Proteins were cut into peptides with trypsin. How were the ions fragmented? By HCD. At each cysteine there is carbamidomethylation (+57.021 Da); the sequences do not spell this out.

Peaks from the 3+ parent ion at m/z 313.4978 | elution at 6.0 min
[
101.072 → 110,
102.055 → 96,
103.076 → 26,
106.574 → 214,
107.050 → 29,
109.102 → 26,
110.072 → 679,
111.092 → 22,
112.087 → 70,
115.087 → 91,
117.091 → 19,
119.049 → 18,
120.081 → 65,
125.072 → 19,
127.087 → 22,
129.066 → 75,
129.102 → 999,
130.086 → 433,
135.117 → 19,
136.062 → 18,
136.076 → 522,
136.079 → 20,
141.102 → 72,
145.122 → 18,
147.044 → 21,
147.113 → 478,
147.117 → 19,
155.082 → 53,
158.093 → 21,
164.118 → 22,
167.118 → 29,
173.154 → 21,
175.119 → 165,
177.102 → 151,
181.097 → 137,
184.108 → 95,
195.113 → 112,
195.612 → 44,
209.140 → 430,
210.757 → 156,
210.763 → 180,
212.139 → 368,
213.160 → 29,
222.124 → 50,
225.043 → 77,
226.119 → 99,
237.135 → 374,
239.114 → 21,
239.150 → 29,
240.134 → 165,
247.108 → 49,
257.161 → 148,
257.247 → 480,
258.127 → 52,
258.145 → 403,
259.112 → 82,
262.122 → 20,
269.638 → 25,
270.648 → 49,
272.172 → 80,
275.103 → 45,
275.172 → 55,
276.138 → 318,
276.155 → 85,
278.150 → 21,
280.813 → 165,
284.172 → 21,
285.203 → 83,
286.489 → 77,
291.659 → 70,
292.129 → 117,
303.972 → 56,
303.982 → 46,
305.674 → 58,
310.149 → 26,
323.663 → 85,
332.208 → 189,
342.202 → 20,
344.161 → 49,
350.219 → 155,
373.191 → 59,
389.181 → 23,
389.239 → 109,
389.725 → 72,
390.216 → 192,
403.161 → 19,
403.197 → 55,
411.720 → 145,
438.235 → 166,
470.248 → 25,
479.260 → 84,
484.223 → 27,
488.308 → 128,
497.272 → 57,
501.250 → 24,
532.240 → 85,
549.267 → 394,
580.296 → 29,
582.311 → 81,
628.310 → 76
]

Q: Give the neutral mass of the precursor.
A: By the relation M = (m/z − 1.00728) × 3, M is 937.472 Da.

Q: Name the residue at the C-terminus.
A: Lysine, i.e. K.

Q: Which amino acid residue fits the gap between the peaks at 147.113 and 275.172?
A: Difference 128.059, in line with glutamine (Q) (residue mass 128.059).

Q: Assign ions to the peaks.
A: 129.102 (y(1)-H2O+); 136.076 (immonium Y); 147.113 (y(1)+); 130.086 (y(1)-NH3+); 258.145 (y(2)-NH3+); 549.267 (y(4)-NH3+); 212.139 (b(2)-CH4SO+); 276.138 (b(2)+); 438.235 (y(3)+); 257.161 (y(2)-H2O+); 101.072 (immonium Q); 323.663 (y(5)-NH3++); 259.112 (b(2)-NH3+); 373.191 (b(3)+); 275.172 (y(2)+); 258.127 (b(2)-H2O+); 484.223 (b(4)-NH3+); 501.250 (b(4)+); 389.181 (int PQY)

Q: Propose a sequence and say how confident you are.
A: KM[Oxidation]PQYQK
Estimated probability: 99%

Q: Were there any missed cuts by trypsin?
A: Missed cleavages: 1; C-terminal to K1.

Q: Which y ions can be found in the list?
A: y1, y2 and y3.

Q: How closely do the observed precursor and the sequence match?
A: Calculated m/z: 313.4970; error: +2.6 ppm.

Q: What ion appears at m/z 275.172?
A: m/z 275.172 is due to y(2)+, that is, the last 2 residues (QK), charge 1+.